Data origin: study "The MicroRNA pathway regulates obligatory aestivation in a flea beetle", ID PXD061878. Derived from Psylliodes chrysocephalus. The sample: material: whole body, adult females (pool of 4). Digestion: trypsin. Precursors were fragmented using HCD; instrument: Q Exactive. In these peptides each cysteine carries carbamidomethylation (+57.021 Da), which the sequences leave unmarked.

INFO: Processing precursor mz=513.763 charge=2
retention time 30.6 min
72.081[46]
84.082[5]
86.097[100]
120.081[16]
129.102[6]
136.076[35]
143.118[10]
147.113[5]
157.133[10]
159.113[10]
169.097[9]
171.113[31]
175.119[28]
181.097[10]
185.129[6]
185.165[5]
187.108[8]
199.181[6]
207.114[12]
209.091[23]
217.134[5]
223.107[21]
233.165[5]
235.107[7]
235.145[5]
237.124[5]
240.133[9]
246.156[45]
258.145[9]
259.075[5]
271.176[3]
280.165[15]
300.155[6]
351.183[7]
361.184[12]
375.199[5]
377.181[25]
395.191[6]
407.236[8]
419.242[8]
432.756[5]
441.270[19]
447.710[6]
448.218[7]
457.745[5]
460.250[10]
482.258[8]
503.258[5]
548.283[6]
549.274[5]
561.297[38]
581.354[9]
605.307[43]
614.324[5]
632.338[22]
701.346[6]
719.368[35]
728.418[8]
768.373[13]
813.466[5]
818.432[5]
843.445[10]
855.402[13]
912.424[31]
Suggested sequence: (pyro)-QPVSATVDAR
Conf.: 0.99
Alternatives: none found
Elemental formula: C43H71N13O16
Backbone bonds with an ion: 8 of 9
From protein: Uncharacterized protein (PSYICH_LOCUS13381, A0A9P0GET6)
Species: Psylliodes chrysocephalus
Observed mass: 1025.511 Da
Residues the ladder does not order: Q1-P2
Ions assigned:
72.08: immonium V
175.12: y1
181.10: a2
209.09: b2
240.13: internal VSA-H2O
246.16: y2
258.15: internal VSA
280.17: a3
351.18: y7-H2O^2
361.18: y3
377.18: b4-H2O
395.19: b4
448.22: b5-H2O
460.25: y4
561.30: y5
614.32: y6-H2O
632.34: y6
719.37: y7
818.43: y8